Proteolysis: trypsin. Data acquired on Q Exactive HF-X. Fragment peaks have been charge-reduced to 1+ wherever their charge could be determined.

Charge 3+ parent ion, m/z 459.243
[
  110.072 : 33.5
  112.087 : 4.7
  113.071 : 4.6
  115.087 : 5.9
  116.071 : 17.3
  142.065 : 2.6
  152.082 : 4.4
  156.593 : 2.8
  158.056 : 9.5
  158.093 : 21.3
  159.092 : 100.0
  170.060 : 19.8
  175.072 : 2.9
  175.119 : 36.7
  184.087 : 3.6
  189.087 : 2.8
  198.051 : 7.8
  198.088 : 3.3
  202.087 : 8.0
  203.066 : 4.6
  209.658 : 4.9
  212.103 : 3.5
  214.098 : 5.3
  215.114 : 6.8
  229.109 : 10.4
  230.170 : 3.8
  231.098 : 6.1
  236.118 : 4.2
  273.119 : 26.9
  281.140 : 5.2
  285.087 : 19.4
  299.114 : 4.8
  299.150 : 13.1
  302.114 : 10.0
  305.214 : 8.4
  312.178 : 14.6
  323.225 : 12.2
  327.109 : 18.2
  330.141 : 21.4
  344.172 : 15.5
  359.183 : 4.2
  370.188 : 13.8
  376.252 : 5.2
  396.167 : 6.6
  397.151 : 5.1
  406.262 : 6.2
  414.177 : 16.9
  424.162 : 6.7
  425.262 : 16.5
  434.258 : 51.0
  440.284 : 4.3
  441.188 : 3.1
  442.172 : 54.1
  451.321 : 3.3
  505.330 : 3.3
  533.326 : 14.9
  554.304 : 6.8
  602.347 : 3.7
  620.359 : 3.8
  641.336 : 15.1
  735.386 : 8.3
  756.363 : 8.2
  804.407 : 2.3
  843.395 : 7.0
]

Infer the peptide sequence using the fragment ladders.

Neutral precursor mass: 1374.707 Da, from m/z 459.243 at charge 3+.

y ladder as read from the C-terminus, with water plus a proton (19.018) as the base:
y1 175.119: +156.101 = R
y2 312.178: +137.059 = H
y3 425.262: +113.084 = L/I
y4 554.304: +129.042 = E
y5 641.336: +87.032 = S
y6 756.363: +115.027 = D
y7 843.395: +87.032 = S
Gap between the last y ion and the whole peptide (MH+): 532.32 = possibly D + L/I, or E + V, or M + P, after taking off the terminal +304.21 (order not shown)

b ladder (N-terminus first), start = proton (1.007):
b1 434.258: +433.251 = E with the terminal +304.21
b2 533.326: +99.068 = V
b3 620.359: +87.033 = S
b4 735.386: +115.027 = D

[TMTpro]-EVSDSEIHR is the matched peptide, and its calculated mass is 1374.706 Da. Telling L from I takes more than these masses.

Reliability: very strong
Ion assignments:
175.119	y1
312.178	y2
156.593	y2^2
425.262	y3
554.304	y4
641.336	y5
756.363	y6
843.395	y7
434.258	b1
533.326	b2
620.359	b3
735.386	b4
158.093	y1-17
602.347	b3-18
804.407	b5-18
406.262	a1
505.330	a2
110.072	immonium H
112.087	immonium R-17
305.214	cleaved tag